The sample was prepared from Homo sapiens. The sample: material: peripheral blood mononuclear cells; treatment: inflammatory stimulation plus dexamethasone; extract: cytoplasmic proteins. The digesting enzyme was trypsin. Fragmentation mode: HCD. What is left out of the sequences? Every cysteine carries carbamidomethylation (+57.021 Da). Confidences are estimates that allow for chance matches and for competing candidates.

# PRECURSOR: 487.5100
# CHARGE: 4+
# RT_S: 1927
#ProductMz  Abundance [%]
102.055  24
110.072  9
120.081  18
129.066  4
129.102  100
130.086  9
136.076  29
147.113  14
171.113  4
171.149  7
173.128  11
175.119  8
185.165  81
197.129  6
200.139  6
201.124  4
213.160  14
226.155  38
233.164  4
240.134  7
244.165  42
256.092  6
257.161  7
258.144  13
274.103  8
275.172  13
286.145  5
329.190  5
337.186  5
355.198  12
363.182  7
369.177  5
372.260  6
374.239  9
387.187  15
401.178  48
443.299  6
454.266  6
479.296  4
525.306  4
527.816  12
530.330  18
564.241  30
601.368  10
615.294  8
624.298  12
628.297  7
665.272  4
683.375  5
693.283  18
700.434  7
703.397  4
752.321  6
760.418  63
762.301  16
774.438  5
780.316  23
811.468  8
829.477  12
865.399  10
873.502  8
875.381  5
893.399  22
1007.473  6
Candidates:
  REDYESLPKEVASAKPK | near certain, 99%
Elemental formula: C85H139N23O29; Calculated monoisotopic mass: 1946.0109 Da; Error: -0.0 ppm; Intensity explained: 63%; Bond coverage: 13 of 16; Protein match: Deoxynucleoside triphosphate triphosphohydrolase SAMHD1 (SAMHD1, Q9Y3Z3); Protein's organism: Homo sapiens; Stretches of unproven order: R1-D3, P8-K9
Peak identities: 147.113 is y1, 244.165 is y2, 372.260 is y3, 443.299 is y4, 530.330 is y5, 601.368 is y6, 700.434 is y7, 829.477 is y8, 527.816 is y10(2+), 401.178 is b3, 564.241 is b4, 693.283 is b5, 780.316 is b6, 893.399 is b7, 624.298 is b10(2+), 129.102 is y1-18, 130.086 is y1-17, 226.155 is y2-18, 811.468 is y8-18, 762.301 is b6-18, 875.381 is b7-18, 615.294 is b10-18(2+), 752.321 is a6, 865.399 is a7, 240.134 is internal VAS-18, 258.144 is internal VAS, 337.186 is internal PKE-18, 355.198 is internal PKE, 387.187 is internal EVAS, 454.266 is internal PKEV, 525.306 is internal PKEVA, 102.055 is immonium E, 136.076 is immonium Y